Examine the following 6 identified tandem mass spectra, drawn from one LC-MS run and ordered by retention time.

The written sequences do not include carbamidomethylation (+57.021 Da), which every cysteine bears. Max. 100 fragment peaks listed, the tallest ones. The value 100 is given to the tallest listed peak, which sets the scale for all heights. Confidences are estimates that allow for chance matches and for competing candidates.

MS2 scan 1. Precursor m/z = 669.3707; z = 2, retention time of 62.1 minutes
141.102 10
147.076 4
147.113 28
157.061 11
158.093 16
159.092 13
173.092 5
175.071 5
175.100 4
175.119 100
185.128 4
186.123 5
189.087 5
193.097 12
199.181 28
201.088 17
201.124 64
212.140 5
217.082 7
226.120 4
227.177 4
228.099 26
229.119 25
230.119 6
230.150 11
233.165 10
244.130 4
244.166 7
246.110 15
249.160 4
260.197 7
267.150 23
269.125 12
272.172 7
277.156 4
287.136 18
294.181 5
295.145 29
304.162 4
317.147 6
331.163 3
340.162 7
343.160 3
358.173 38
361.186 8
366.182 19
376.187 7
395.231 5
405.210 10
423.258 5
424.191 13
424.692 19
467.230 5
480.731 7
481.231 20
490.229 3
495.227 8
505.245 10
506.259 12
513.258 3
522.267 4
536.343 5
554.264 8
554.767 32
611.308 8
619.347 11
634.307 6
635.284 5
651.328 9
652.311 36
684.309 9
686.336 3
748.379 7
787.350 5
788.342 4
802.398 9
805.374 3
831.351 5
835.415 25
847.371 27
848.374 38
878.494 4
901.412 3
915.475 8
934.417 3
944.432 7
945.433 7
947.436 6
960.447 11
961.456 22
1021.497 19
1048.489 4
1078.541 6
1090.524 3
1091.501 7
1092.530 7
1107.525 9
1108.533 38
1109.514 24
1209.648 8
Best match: KTTENLDLYLK
Certainty: high
Monoisotopic mass: 1336.7238 Da
Matched intensity: 8%
Observed mass: 1336.727 Da
Fragment matches:
- y1, 147.113
- b2-H2O, 212.140
- b2, 230.150
- y2, 260.197
- y3, 423.258
- y4, 536.343
- b7, 802.398
- y7, 878.494
- b8, 915.475
- b9, 1078.541
- y10, 1209.648

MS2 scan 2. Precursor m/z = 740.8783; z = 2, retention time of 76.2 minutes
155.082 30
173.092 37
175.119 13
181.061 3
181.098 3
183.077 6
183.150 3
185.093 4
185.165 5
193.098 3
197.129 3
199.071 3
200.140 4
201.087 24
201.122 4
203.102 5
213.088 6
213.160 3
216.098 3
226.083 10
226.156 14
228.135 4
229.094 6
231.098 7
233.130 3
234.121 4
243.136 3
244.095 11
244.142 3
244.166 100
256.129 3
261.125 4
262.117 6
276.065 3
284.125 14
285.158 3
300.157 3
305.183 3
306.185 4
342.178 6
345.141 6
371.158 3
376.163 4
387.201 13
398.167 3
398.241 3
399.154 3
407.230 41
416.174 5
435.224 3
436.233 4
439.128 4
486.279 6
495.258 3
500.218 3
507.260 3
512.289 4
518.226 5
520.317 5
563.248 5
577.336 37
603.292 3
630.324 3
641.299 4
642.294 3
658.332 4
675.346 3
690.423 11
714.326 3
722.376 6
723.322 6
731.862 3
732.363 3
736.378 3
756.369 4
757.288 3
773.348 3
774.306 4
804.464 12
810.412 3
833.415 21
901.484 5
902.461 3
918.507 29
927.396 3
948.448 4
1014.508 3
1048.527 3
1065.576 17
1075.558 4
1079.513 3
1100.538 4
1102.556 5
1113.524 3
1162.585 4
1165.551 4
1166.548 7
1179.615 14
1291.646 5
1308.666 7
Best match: ATENFNNIGLYPK
Certainty: very high
Monoisotopic mass: 1479.7358 Da
Matched intensity: 63%
Observed mass: 1479.742 Da
Fragment matches:
- b2-H2O, 155.082
- b2, 173.092
- internal-NI-CO, 200.140
- internal-TE-CO, 203.102
- internal-TE-H2O, 213.088
- internal-EN-CO, 216.098
- internal-EN-H2O, 226.083
- y2-H2O, 226.156
- internal-NI, 228.135
- internal-NN, 229.094
- internal-TE, 231.098
- internal-YP-CO, 233.130
- internal-EN, 244.095
- y2, 244.166
- internal-YP, 261.125
- b3-H2O, 284.125
- internal-NIG, 285.158
- internal-NNI, 342.178
- internal-TEN, 345.141
- internal-NFN, 376.163
- b4-H2O, 398.167
- internal-NIGL, 398.241
- b4-NH3, 399.154
- y3, 407.230
- y4, 520.317
- b5, 563.248
- y5, 577.336
- y6, 690.423
- precursor-NH3 2+, 732.363
- b7-NH3, 774.306
- y7, 804.464
- y8-NH3, 901.484
- y8, 918.507
- y9, 1065.576
- y10-NH3, 1162.585
- y10, 1179.615
- y11-NH3, 1291.646
- y11, 1308.666

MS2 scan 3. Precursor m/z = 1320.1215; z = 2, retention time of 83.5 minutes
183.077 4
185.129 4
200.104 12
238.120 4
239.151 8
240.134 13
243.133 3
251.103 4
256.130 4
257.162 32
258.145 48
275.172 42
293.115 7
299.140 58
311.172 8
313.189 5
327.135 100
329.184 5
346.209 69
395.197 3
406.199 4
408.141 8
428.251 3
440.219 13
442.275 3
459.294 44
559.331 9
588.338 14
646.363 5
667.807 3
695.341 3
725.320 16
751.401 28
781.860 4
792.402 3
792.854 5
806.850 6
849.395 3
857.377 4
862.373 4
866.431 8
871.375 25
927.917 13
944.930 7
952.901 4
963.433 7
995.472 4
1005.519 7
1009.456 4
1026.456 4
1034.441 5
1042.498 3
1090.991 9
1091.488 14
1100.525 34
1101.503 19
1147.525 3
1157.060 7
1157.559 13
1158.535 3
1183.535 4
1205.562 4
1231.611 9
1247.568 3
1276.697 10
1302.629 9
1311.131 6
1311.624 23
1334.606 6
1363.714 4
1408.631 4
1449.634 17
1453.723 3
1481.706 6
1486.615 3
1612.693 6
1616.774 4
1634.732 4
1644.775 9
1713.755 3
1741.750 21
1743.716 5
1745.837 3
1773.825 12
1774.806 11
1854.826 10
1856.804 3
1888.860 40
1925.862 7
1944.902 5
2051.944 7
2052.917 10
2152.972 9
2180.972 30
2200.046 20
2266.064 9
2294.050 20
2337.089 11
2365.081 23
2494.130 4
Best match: YYIPSAGPRPESYYEDYELAQK
Certainty: very high
Monoisotopic mass: 2638.2227 Da
Matched intensity: 72%
Observed mass: 2638.228 Da
Fragment matches:
- internal-LA, 185.129
- internal-AQ, 200.104
- internal-PSA-H2O, 238.120
- internal-EL, 243.133
- internal-SY, 251.103
- internal-PSA, 256.130
- y2-H2O, 257.162
- y2-NH3, 258.145
- y2, 275.172
- internal-YE, 293.115
- a2, 299.140
- internal-LAQ, 313.189
- b2, 327.135
- y3-NH3, 329.184
- y3, 346.209
- internal-YEL, 406.199
- internal-YED, 408.141
- b3, 440.219
- y4-NH3, 442.275
- y4, 459.294
- y5, 588.338
- b6, 695.341
- y6, 751.401
- y7-NH3, 849.395
- y7, 866.431
- b16 2+, 944.930
- y8, 995.472
- b9, 1005.519
- b17 2+, 1026.456
- b18 2+, 1090.991
- b18 2+ M+1, 1091.488
- y19 2+, 1100.525
- b19 2+, 1147.525
- y20 2+, 1157.060
- y20 2+ M+1, 1157.559
- y9, 1158.535
- b11, 1231.611
- precursor-H2O 2+, 1311.131
- precursor-NH3 2+, 1311.624
- y11, 1408.631
- a13, 1453.723
- b13, 1481.706
- a14, 1616.774
- y13, 1634.732
- b14, 1644.775
- b15, 1773.825
- b16, 1888.860
- y16, 1944.902
- a18, 2152.972
- b18, 2180.972
- y19, 2200.046
- b19, 2294.050
- a20, 2337.089
- b20, 2365.081

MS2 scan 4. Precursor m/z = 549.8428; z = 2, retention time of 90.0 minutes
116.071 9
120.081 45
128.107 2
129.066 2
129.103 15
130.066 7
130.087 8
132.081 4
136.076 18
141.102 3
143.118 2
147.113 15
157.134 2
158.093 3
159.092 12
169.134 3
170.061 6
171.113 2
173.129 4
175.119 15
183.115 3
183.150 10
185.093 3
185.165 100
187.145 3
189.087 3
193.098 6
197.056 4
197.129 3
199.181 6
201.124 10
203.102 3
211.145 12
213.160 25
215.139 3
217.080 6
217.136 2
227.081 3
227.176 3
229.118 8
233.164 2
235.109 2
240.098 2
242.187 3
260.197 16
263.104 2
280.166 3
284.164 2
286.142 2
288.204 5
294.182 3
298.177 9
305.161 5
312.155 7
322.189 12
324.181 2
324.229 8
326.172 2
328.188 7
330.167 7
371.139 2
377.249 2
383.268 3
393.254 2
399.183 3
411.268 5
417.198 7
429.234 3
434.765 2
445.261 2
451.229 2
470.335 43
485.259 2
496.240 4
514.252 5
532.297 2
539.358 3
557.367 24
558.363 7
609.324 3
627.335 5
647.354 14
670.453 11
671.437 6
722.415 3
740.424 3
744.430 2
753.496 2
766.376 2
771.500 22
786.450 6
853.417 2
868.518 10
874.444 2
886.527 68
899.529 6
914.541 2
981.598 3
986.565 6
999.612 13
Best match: VLDTLSPILK
Certainty: very high
Monoisotopic mass: 1097.6696 Da
Matched intensity: 63%
Observed mass: 1097.671 Da
Fragment matches:
- y1-H2O, 129.103
- y1-NH3, 130.087
- y1, 147.113
- internal-LS-CO, 173.129
- internal-LS-H2O, 183.115
- internal-PI-CO, 183.150
- internal-SP, 185.093
- a2, 185.165
- internal-TL-CO, 187.145
- internal-DT-CO, 189.087
- internal-TL-H2O, 197.129
- internal-IL-CO, 199.181
- internal-LS, 201.124
- internal-PI, 211.145
- b2, 213.160
- internal-TL, 215.139
- internal-DT, 217.080
- internal-IL, 227.176
- internal-LD, 229.118
- y2-H2O, 242.187
- y2, 260.197
- internal-LSP-H2O, 280.166
- internal-LSP, 298.177
- internal-LDT-H2O, 312.155
- internal-PIL, 324.229
- b3, 328.188
- internal-LDT, 330.167
- y7-H2O 2+, 377.249
- internal-DTLS, 417.198
- b4, 429.234
- y8-H2O 2+, 434.765
- y4, 470.335
- y5-H2O, 539.358
- y5, 557.367
- y6, 670.453
- y7-H2O, 753.496
- y7, 771.500
- y8-H2O, 868.518
- y8, 886.527
- y9-H2O, 981.598
- y9, 999.612

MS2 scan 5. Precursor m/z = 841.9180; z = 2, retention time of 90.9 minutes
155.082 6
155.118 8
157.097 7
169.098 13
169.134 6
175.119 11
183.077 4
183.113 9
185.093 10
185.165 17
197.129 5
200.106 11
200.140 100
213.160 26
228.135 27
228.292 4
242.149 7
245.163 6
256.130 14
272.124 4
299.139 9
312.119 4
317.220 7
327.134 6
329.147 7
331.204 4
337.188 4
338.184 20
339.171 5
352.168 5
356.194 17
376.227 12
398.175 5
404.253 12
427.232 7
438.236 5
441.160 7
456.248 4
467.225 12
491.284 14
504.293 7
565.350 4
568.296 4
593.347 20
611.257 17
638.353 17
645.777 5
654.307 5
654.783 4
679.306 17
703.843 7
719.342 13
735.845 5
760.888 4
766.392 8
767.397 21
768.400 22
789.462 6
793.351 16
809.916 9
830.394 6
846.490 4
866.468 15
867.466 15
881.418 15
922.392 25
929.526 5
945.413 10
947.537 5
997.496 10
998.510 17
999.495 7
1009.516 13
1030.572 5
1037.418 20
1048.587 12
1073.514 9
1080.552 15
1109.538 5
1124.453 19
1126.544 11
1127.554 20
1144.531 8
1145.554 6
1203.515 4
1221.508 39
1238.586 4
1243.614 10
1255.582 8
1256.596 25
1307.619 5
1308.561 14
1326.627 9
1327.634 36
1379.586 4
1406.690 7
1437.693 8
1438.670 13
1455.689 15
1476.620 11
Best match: VLYYAKDFDVFM[Oxidation]R
Certainty: high
Monoisotopic mass: 1681.8174 Da
Matched intensity: 19%
Observed mass: 1681.821 Da
Fragment matches:
- y1, 175.119
- a2, 185.165
- b2, 213.160
- b3, 376.227
- b7 2+, 427.232
- y4-CH4SO, 504.293
- y4, 568.296
- y10 2+, 654.307
- y11-CH4SO 2+, 703.843
- y11 2+, 735.845
- y6-CH4SO, 766.392
- precursor-CH4SO 2+, 809.916
- y6, 830.394
- y7-CH4SO, 881.418
- y7, 945.413
- y8-CH4SO, 1009.516
- y8, 1073.514
- y9-CH4SO, 1080.552
- y9-H2O, 1126.544
- y9, 1144.531
- y10-CH4SO, 1243.614
- y10, 1307.619
- y11-CH4SO, 1406.690
Another precursor seems to contribute: NIQAEEMVEFSSGLK, 2+, precursor 841.41. Ions: b2 228.135, y3 317.220, b3 356.194, y4 404.253, y5 491.284, y6 638.353, y7 767.397, y8 866.468, y12 1326.627

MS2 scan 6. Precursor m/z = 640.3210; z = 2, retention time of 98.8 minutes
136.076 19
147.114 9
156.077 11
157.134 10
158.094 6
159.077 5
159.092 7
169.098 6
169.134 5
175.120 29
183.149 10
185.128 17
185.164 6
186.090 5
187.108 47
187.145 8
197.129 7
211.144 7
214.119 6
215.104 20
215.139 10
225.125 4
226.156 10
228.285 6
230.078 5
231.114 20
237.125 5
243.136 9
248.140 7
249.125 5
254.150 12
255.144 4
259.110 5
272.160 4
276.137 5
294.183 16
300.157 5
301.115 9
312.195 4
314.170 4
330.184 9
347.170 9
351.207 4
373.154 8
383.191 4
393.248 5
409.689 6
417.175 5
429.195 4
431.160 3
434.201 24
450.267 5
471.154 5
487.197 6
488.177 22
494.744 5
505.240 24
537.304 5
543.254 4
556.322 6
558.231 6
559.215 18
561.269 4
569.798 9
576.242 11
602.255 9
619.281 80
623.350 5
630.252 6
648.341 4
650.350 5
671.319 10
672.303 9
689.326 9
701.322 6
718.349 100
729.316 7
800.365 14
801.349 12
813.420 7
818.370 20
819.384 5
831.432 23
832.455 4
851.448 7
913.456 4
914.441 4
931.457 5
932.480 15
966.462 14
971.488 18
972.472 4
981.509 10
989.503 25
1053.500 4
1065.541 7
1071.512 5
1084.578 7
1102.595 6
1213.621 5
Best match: DVVDWQNYLK
Certainty: high
Monoisotopic mass: 1278.6245 Da
Matched intensity: 14%
Observed mass: 1278.627 Da
Fragment matches:
- Y immonium, 136.076
- y1, 147.114
- W immonium, 159.092
- a2, 187.108
- b2, 215.104
- b3, 314.170
- b4, 429.195
- y4, 537.304
- y5-NH3, 648.341
- y6, 851.448
- y7, 966.462
- y8, 1065.541
Another precursor seems to contribute: QFNDALELGTIVNASGDR, 3+, precursor 640.65. Ions: y1 175.120, b2 276.137, y3 347.170, y4 434.201, y5 505.240, b5 576.242, y6 619.281, b6 689.326, y7 718.349, b7 818.370, y8 831.432, b8 931.457, y9 932.480, y10 989.503, y11 1102.595

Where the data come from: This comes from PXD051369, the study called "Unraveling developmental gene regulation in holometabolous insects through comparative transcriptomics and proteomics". The specimen is from Bombyx mori. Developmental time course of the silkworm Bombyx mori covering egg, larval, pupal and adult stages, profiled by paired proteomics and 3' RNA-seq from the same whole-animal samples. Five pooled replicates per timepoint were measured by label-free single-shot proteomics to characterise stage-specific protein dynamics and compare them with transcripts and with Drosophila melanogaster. Sample details: material: whole animal; time: pupa, day 3 post-pupation; stage: pupa. The protease used was trypsin. Run on Orbitrap Exploris 480, fragmented with HCD.